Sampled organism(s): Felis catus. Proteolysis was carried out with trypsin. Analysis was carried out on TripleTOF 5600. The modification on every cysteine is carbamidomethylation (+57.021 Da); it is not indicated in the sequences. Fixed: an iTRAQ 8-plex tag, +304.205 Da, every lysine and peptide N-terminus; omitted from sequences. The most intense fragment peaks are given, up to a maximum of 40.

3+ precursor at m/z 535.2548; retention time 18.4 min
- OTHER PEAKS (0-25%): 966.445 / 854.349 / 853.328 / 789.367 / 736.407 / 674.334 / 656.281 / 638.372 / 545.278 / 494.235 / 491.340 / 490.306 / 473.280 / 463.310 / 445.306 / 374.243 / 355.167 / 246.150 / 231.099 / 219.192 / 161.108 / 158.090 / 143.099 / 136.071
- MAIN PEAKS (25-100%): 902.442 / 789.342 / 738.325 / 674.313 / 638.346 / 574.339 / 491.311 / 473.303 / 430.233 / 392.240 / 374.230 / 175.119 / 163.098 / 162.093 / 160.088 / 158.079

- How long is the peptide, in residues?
  Its length is 11 residues.

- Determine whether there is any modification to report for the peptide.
  Yes. Mods: oxidation on M3 and oxidation on M8.

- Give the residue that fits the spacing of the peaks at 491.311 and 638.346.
  Peak-to-peak difference 147.035; matches methionine (M) with oxidation, residue mass 147.035.

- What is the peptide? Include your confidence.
  SVM[+15.9949]IDEDM[+15.9949]TAR
Posterior probability: 0.99

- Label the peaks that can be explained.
  - y1-17, 158.09
- y1, 175.12
- b1, 392.24
- a2, 463.31
- b2-18, 473.30
- b2, 491.31
- y4, 494.24
- b3, 638.35
- y7, 853.33

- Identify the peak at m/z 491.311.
  m/z 491.311 is identified as b2, representing the first 2 residues (SV), charge 1+.

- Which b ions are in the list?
  b1, b2 and b3.